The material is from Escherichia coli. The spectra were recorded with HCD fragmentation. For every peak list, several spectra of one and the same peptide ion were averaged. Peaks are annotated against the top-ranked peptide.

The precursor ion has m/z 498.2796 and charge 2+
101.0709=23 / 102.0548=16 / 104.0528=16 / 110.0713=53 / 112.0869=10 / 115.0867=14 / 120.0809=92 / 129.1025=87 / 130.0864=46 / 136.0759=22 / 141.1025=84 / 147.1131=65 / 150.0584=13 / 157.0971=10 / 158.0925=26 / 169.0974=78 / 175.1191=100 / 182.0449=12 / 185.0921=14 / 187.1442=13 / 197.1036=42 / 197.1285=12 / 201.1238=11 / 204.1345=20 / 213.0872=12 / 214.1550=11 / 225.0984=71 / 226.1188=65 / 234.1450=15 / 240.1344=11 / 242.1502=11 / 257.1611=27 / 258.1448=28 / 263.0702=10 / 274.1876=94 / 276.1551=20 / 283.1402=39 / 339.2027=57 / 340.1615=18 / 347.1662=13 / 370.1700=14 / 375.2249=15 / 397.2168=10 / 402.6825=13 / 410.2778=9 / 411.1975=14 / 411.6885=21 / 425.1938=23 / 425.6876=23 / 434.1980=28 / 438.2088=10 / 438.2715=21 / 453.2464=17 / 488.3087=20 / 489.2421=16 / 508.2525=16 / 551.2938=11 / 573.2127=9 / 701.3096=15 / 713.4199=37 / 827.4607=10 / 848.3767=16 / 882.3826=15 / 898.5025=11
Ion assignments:
y(1) +K 147.11
y(2) +E 276.16
y(3) +V 375.22
y(4) +L 488.31
y(6) +PQ 713.42
y(7) +N 827.46
y(8) +A 898.50
b(2) +PA 169.10
b(3) +N 283.14
b(5) +PQ 508.25
y(1)-H2O 129.10
y(1)-NH3 130.09
y(2)-H2O 258.14
a(2) 141.10
internal PQL 339.20
internal NPQ 340.16
internal ANPQ 411.20
internal PQLV 438.27
internal NPQL 453.25
imm. Q 101.07
imm. E 102.05
Putative IDs:
1. PANPQLVEK, almost certain, 99%
Mods: none | Molecular formula: C44H74N12O14 | Monoisotopic mass: 994.5447 Da | Cleavages seen: 7 of 8 | Protein: ABC transporter ATP-binding/permease protein YojI (yojI, P33941) | Residues: 419-427 | Species: Escherichia coli